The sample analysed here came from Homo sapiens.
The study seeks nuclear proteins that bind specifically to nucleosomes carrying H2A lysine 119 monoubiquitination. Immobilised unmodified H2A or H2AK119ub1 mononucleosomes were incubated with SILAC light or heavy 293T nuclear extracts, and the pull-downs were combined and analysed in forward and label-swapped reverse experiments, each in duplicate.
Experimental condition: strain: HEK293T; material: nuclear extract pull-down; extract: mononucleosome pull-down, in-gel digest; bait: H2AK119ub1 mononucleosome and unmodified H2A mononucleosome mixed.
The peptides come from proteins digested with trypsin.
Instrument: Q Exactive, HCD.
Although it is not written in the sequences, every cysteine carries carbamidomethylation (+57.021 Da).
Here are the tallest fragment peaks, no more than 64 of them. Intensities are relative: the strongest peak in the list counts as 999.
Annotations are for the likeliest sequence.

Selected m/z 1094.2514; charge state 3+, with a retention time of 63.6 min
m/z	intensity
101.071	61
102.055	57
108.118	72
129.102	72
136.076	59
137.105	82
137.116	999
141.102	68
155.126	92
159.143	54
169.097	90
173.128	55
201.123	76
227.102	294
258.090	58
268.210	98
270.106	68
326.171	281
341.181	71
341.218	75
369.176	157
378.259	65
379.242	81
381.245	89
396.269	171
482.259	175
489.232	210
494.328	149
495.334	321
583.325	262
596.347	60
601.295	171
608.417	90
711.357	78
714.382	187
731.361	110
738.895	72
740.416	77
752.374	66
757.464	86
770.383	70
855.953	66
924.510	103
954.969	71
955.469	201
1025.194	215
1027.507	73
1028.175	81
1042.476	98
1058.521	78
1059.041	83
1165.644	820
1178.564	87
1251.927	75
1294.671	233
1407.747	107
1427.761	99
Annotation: 155.126 [y1], 268.210 [y2], 396.269 [y3], 495.334 [y4], 608.417 [y5], 1165.644 [y10], 583.325 [y10++], 1025.194 [y27+++], 855.953 [b16++], 137.116 [y1-H2O], 378.259 [y3-H2O], 379.242 [y3-NH3], 1178.564 [b21-NH3++], 326.171 [int(PEV)], 341.218 [int(IVQ)], 369.176 [int(PPSS)], 482.259 [int(PPSSI)], 489.232 [int(PEVY)], 731.361 [int(PEVYIE)], 101.071 [imm Q], 102.055 [imm E], 136.076 [imm Y]
ID: K(+8)APPSSILCGTEK(+8)PEVYIEPCNSVIVQIK(+8)
P(correct): 0.90
Not ruled out: none
Modified residues: a heavy SILAC label on K1, a heavy SILAC label on K13 and a heavy SILAC label on K29 | Precursor error: +0.4 ppm | Share of listed intensity explained: 57% | Bonds covered: 8 of 28 | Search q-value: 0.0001 | From protein: DNA ligase 4 (LIG4, P49917) | Residues: 532-560 | Measured neutral mass: 3279.732 Da | Residues whose order the peaks leave open: K1-A2, P3-V16, Y17-E19, P20-V24